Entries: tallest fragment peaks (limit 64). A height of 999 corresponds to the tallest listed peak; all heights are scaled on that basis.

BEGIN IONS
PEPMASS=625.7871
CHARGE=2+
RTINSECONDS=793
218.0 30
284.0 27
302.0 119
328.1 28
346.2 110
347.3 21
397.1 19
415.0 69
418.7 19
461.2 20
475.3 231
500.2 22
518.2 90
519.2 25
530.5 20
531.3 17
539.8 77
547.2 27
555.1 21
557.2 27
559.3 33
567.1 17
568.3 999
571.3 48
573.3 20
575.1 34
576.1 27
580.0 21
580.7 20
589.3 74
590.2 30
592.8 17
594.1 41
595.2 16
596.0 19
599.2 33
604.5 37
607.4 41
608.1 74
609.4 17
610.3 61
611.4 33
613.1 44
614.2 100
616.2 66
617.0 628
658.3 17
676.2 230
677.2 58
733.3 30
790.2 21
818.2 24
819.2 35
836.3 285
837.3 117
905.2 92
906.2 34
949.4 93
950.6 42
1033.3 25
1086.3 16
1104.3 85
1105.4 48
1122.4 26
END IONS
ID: DGELC(cam)SAGDKAK
Confidence in the match: 0.99
Other contenders: -
PTMs: carbamidomethylation on C5 | Molecular formula: C49H83N15O21S | Calculated mass: 1249.5609 Da | Intensity explained: 81% | Bond coverage: 11 of 11 | Precursor neutral mass: 1249.560 Da
Peak assignments:
y2 +AK: 218.0
y3 +K: 346.2
y4 +D: 461.2
y5 +G: 518.2
y6 +A: 589.3
y7 +S: 676.2
y8 +C(cam): 836.3
y9 +L: 949.4
y9++: 475.3
y10++ +E: 539.8
y11++ +G: 568.3
b3 +DGE: 302.0
b4 +L: 415.0
b5 +C(cam): 575.1
b7 +SA: 733.3
b8 +G: 790.2
b9 +D: 905.2
b10 +K: 1033.3
b11 +A: 1104.3
y3-H2O: 328.1
y5-H2O: 500.2
y6-H2O: 571.3
y7-H2O: 658.3
y8-H2O: 818.2
y8-NH3: 819.2
b3-H2O: 284.0
b4-H2O: 397.1
b5-H2O: 557.2
b11-H2O: 1086.3
a5: 547.2
p-H2O++: 617.0
y5 iso1: 519.2
y6 iso1: 590.2
y7 iso1: 677.2
y8 iso1: 837.3
b9 iso1: 906.2
b11 iso1: 1105.4

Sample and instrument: Sample origin: Vibrio cholerae. Sample details: strain: N16961 (El Tor O1); material: culture supernatant; genotype: wild type; medium: LB broth; fraction: gel segment 10. Peptides were produced with trypsin as the protease. Analysis was carried out on LTQ Orbitrap Velos. Fragment m/z values are accurate only to about 0.5.